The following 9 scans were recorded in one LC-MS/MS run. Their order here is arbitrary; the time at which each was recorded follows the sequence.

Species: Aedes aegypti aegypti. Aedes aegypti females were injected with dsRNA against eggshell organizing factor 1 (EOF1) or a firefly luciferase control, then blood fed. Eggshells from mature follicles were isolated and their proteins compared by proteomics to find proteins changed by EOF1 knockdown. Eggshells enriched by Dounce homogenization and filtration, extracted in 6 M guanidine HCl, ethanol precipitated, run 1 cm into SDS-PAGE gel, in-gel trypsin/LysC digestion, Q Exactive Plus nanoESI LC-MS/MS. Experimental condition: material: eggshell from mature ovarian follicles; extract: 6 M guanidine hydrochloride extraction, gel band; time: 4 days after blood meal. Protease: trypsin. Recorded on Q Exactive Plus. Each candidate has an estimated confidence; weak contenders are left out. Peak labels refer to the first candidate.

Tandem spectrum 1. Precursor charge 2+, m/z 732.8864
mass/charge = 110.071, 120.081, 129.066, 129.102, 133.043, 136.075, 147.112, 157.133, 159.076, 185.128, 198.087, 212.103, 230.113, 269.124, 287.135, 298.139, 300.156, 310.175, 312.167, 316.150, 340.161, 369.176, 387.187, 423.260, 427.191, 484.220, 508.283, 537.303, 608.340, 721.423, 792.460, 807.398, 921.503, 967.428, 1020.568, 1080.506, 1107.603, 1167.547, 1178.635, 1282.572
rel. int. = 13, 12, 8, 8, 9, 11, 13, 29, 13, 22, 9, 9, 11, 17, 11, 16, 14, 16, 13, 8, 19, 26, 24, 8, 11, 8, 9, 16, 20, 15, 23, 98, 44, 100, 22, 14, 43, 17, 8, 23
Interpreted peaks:
ion	m/z
y1	147.112
y2	310.175
y3	423.260
y4	537.303
y5	608.340
y6	721.423
y7	792.460
y8	921.503
y9	1020.568
y10	1107.603
y11	1178.635
b2	129.066
b3	230.113
b4	287.135
y1-18	129.102
b3-18	212.103
b4-18	269.124
b5-18	340.161
b6-18	427.191
SVE-18 internal	298.139
SVE internal	316.150
imm. Y	136.075
Top hit: AGTGASVEALANLYK
ID confidence: 99%
Likely also present: ALDSIC(cam)PSDVFSR/2 at m/z 733.85, with b2 185.128, b3 300.156, b4 387.187, y4 508.283, y7 807.398, y8 967.428, y9 1080.506, y10 1167.547, y11 1282.572
tR = 114.5 min

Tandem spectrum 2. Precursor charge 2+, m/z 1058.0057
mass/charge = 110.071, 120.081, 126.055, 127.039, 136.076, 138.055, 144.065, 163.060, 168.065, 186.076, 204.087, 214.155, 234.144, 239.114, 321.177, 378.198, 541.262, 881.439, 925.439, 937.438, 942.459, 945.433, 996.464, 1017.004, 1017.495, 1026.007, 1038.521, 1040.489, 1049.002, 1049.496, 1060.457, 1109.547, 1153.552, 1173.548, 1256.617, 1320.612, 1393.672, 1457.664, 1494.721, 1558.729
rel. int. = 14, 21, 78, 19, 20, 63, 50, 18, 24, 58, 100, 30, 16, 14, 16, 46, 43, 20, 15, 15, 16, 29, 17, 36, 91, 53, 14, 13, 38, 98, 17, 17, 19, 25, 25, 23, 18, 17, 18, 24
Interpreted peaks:
ion	m/z
y2	234.144
y3	321.177
y4	378.198
y5	541.262
y9	945.433
y10	1060.457
y11	1173.548
y12	1320.612
y13	1457.664
y14	1558.729
y17(2+)	937.438
b8	942.459
y9-64	881.439
y10-64	996.464
y11-64	1109.547
y12-64	1256.617
y13-64	1393.672
y14-64	1494.721
b8-17	925.439
b9-17	1038.521
b10-17	1153.552
a2	214.155
p-64(2+)	1026.007
p-18(2+)	1049.002
p-17(2+)	1049.496
TH internal	239.114
imm. H	110.071
imm. F	120.081
imm. Y	136.076
Top hit: QISEVTHFIDGSM(ox)IYGSSK
ID confidence: 99%
tR = 110.3 min

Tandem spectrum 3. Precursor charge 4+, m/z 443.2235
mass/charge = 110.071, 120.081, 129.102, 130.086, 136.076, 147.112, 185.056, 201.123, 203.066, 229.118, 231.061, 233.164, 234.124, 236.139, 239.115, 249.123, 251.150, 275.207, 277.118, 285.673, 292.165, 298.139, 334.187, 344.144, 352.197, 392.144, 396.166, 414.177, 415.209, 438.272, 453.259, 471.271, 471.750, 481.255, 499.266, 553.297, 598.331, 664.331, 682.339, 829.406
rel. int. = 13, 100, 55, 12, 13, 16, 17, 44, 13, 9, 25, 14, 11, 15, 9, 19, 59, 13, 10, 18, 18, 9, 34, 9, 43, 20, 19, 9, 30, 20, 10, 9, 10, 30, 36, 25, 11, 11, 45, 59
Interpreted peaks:
ion	m/z
y1	147.112
y2	275.207
y3	438.272
y4	553.297
y5	682.339
y6	829.406
y6(2+)	415.209
y7(2+)	471.750
b2	251.150
b3	352.197
b4	499.266
b5	598.331
y1-18	129.102
y1-17	130.086
y5-18	664.331
b3-18	334.187
b4-18	481.255
a4	471.271
DL-28 internal	201.123
DD-28 internal	203.066
DL internal	229.118
DD internal	231.061
HT internal	239.115
TF internal	249.123
FE internal	277.118
YK internal	292.165
DDL internal	344.144
FED internal	392.144
imm. H	110.071
imm. F	120.081
imm. Y	136.076
Top hit: LHTFVDDLFEDYKK
ID confidence: 99%
tR = 124.5 min

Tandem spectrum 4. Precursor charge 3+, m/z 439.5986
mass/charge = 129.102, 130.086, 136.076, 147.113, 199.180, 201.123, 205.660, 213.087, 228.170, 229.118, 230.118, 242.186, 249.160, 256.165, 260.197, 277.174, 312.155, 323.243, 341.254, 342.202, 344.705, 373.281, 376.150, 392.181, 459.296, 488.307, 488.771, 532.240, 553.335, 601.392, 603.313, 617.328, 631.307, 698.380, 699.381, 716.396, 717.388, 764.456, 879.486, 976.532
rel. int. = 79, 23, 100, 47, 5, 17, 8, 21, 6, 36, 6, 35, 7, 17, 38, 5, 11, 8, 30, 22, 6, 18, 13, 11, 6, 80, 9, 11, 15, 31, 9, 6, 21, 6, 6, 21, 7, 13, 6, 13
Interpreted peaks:
ion	m/z
y1	147.113
y2	260.197
y3	373.281
y4	488.307
y5	601.392
y6	764.456
y7	879.486
y8	976.532
y8(2+)	488.771
b2	242.186
b3	341.254
b5	553.335
b6	716.396
y1-18	129.102
y1-17	130.086
b3-18	323.243
b6-18	698.380
ID-28 internal	201.123
PD internal	213.087
KV internal	228.170
ID internal	229.118
VPD internal	312.155
IDL internal	342.202
PDY internal	376.150
DYI internal	392.181
imm. Y	136.076
Top hit: LKVPDYIDLIK
ID confidence: 99%
tR = 127.5 min

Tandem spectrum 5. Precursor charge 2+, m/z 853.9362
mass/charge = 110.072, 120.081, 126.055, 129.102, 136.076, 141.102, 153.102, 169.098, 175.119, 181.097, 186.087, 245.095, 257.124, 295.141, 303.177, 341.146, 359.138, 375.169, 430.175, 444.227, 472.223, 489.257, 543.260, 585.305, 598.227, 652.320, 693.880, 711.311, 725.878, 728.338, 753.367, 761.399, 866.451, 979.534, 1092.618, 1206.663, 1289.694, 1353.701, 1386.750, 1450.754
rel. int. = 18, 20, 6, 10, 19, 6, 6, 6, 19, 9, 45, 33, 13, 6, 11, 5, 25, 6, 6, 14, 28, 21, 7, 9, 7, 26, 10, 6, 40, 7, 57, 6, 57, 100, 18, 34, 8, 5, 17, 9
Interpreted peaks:
ion	m/z
y1	175.119
y2	303.177
y3	489.257
y4	652.320
y5	753.367
y6	866.451
y7	979.534
y8	1092.618
y9	1206.663
y10	1353.701
y11	1450.754
y11(2+)	725.878
y12(2+)	761.399
b2	186.087
b3	257.124
b7	728.338
y10-64	1289.694
y11-64	1386.750
y11-64(2+)	693.880
b6-17	598.227
b7-17	711.311
AP-28 internal	141.102
AP internal	169.098
PM(ox) internal	245.095
PM(ox)N internal	359.138
M(ox)NI internal	375.169
NAPM(ox) internal	430.175
PM(ox)NI internal	472.223
PM(ox)NIL internal	585.305
imm. Y	136.076
Top hit: ANAPM(ox)NILLTYWQR
ID confidence: 99%
tR = 138.9 min

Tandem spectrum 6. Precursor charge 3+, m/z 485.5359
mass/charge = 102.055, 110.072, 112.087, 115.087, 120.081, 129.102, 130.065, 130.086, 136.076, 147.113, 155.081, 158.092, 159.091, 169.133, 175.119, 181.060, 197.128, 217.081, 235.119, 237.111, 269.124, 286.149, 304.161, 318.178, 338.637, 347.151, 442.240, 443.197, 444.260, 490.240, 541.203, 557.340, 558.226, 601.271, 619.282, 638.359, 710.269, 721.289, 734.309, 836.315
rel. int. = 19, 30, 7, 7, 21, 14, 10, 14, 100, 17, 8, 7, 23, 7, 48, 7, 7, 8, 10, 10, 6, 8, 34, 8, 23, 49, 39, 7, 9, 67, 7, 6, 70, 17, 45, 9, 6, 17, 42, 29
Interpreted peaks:
ion	m/z
y1	175.119
y2	304.161
y3	490.240
y4	619.282
y5	734.309
b4	443.197
b5	558.226
b6	721.289
b7	836.315
y1-17	158.092
y2-18	286.149
y3-17(2+)	237.111
y4-18	601.271
b5-17	541.203
imm. E	102.055
imm. R-17	112.087
imm. Y	136.076
imm. W	159.091
Top hit: GNRDDYDEWER
ID confidence: 99%
tR = 49.8 min

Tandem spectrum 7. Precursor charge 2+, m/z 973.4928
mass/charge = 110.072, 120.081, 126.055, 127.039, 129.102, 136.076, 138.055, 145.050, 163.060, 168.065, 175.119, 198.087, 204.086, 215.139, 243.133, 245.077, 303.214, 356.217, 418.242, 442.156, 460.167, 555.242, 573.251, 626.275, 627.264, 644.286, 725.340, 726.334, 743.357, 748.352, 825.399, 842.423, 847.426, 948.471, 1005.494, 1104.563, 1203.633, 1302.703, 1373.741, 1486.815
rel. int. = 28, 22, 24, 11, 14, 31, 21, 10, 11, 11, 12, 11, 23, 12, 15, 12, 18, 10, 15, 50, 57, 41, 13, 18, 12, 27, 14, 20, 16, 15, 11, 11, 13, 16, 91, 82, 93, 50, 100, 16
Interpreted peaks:
ion	m/z
y2	303.214
y3	418.242
y6	748.352
y7	847.426
y8	948.471
y9	1005.494
y10	1104.563
y11	1203.633
y12	1302.703
y13	1373.741
y14	1486.815
b2	245.077
b4	460.167
b5	573.251
b6	644.286
b7	743.357
b8	842.423
y1-18	129.102
b4-18	442.156
b5-18	555.242
b6-18	626.275
b6-17	627.264
b7-18	725.340
b7-17	726.334
b8-17	825.399
TI internal	215.139
Top hit: DENTIAVVVGTVTNDDRK
ID confidence: 99%
tR = 123.6 min

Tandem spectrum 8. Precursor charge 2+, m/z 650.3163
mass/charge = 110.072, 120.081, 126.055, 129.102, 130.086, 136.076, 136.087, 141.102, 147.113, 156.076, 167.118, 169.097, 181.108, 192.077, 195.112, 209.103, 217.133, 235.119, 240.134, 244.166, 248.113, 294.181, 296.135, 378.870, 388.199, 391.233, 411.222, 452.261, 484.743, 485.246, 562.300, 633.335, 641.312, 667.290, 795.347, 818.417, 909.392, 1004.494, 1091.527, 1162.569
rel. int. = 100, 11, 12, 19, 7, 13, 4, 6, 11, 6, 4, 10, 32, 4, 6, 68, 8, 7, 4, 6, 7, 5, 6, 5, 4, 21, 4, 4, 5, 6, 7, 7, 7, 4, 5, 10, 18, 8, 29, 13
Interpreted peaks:
ion	m/z
y1	147.113
y2	294.181
y3	391.233
y5	562.300
y6	633.335
y8	818.417
y9	1004.494
y10	1091.527
y11	1162.569
b2	209.103
b3	296.135
b6	667.290
b8	795.347
b9	909.392
y1-18	129.102
y1-17	130.086
a2	181.108
p-18(2+)	641.312
imm. H	110.072
imm. F	120.081
Top hit: HASWGQAGNPFK
ID confidence: 99%
tR = 60.0 min

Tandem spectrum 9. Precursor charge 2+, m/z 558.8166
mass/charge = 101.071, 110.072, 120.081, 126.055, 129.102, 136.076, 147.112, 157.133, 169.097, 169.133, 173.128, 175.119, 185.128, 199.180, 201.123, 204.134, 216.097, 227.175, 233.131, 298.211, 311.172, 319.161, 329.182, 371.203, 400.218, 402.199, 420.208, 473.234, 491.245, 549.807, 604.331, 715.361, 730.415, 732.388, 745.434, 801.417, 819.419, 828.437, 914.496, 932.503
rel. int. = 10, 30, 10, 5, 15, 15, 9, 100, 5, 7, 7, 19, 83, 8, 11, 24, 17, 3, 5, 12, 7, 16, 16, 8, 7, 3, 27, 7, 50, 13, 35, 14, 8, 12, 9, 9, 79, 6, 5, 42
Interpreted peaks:
ion	m/z
y1	147.112
y2	204.134
y3	319.161
y4	420.208
y5	491.245
y6	604.331
y7	732.388
y8	819.419
y9	932.503
b2	185.128
b3	298.211
y1-18	129.102
y4-18	402.199
y5-18	473.234
y7-17	715.361
y9-18	914.496
a2	157.133
p-18(2+)	549.807
LS-28 internal	173.128
LL-28 internal	199.180
LS internal	201.123
SQ internal	216.097
LL internal	227.175
LSQ-18 internal	311.172
LSQ internal	329.182
SQIA internal	400.218
imm. Q	101.071
Top hit: ALLSQIATDGK
ID confidence: 99%
tR = 76.0 min